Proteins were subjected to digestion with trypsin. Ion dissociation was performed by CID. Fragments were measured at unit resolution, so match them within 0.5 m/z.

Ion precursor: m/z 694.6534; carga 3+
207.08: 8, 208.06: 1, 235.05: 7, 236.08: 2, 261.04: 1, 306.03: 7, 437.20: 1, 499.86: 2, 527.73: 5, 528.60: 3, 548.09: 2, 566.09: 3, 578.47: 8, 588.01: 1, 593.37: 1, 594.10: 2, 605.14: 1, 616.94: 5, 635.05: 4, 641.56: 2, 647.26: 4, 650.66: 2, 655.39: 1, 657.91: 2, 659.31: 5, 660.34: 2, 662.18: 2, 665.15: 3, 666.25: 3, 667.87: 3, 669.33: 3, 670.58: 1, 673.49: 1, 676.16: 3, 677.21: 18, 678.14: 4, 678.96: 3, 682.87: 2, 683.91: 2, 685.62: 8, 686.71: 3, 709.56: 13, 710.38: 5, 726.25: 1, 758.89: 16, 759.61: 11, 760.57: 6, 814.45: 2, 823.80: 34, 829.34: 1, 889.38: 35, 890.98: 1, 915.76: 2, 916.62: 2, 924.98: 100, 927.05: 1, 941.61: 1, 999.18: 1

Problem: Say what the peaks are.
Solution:
527.73: y10++
578.47: y11++
635.05: y12++
758.89: y14++
823.80: y15++
889.38: y16++
235.05: b2
306.03: b3
566.09: b5
665.15: b6
759.61: b14-H2O++
207.08: a2
709.56: y13++ or b13-H2O++

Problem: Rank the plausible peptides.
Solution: {"SFAMEVC(mmts)LTGNHVTAQEAK": 0.99}

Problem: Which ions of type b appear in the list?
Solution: b2, b3, b5 and b6.

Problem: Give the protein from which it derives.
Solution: Probable enoyl-CoA hydratase, mitochondrial (ech-6, P34559, Caenorhabditis elegans), residues 184 to 202.

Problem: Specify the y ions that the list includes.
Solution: y10, y11, y12, y14, y15 and y16.